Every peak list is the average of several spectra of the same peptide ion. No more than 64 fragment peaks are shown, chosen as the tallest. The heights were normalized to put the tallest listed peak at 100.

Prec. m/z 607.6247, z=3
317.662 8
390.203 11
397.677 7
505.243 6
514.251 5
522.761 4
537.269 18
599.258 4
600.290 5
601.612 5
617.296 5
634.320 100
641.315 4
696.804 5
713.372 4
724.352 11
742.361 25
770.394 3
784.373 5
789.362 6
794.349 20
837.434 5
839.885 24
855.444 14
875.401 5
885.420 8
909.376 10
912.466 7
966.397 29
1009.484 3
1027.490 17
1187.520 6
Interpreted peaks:
y3: 390.203
y4: 537.269
y5: 634.320
y5²⁺: 317.662
y6: 794.349
y6²⁺: 397.677
y7: 909.376
y8: 966.397
y12²⁺: 696.804
y14²⁺: 789.362
y15²⁺: 839.885
y16²⁺: 875.401
b7: 641.315
b8: 742.361
b9: 855.444
b10: 912.466
b11: 1027.490
b11²⁺: 514.251
b12: 1187.520
y5-NH3: 617.296
b8-H2O: 724.352
b9-H2O: 837.434
b11-H2O: 1009.484
b11-H2O²⁺: 505.243
precursor-H2O³⁺: 601.612
int PDTLGD: 599.258
Interpretation: AATGKPDTLGDC(+57.02)PFSQR
Posterior probability: 99%
Molecular formula: C76H121N23O27S
Theoretical neutral mass: 1819.8523 Da
Intensity explained: 92%

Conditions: Source organism: Zea mays. Fragment ions were generated by CID.